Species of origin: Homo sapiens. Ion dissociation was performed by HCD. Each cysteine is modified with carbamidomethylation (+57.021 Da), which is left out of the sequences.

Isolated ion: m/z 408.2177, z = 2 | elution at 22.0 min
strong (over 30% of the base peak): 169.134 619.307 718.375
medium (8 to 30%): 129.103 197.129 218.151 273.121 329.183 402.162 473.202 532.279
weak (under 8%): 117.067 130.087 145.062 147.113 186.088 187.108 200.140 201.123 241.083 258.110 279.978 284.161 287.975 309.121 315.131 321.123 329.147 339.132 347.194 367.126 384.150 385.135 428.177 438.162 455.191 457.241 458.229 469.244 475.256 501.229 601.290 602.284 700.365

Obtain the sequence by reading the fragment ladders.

The 2+ precursor ion, m/z 408.2177, has neutral mass 814.421 Da.

The y-ion series, read from the C-terminus, with a start of 19.018 (water plus a proton):
y1 147.113: +128.095 = K
y2 218.151: +71.038 = A
y3 347.194: +129.043 = E
y4 475.256: +128.062 = Q
y5 532.279: +57.023 = G
y6 619.307: +87.028 = S
y7 718.375: +99.068 = V
Intact peptide (MH+) less the final y ion: 97.05 = P

b ladder (N-terminus first), start = proton (1.007):
b2 197.129: +196.122 = a gap that fits P + V (order open)
b3 284.161: +87.032 = S
b5 469.244: +185.083 = a gap that fits A + N, or G + Q (order open)
MH+ less water exceeds the last b ion by 328.17, corresponding to unidentified residues

Calculated mass 814.418 Da; matched peptide PVSGQEAK.

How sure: 0.99
Assigned peaks:
| m/z | ion |
|---|---|
| 117.067 | internal SG-CO |
| 129.103 | y1-H2O |
| 130.087 | y1-NH3 |
| 145.062 | internal SG |
| 147.113 | y1 |
| 169.134 | a2 |
| 186.088 | internal GQ |
| 187.108 | internal VS |
| 197.129 | b2 |
| 200.140 | y2-H2O |
| 201.123 | y2-NH3 |
| 218.151 | y2 |
| 258.110 | internal QE |
| 273.121 | internal SGQ |
| 284.161 | b3 |
| 315.131 | internal GQE |
| 329.147 | internal QEA |
| 329.183 | y3-H2O |
| 347.194 | y3 |
| 402.162 | internal SGQE |
| 457.241 | y4-H2O |
| 458.229 | y4-NH3 |
| 469.244 | b5 |
| 475.256 | y4 |
| 532.279 | y5 |
| 601.290 | y6-H2O |
| 602.284 | y6-NH3 |
| 619.307 | y6 |
| 700.365 | y7-H2O |
| 718.375 | y7 |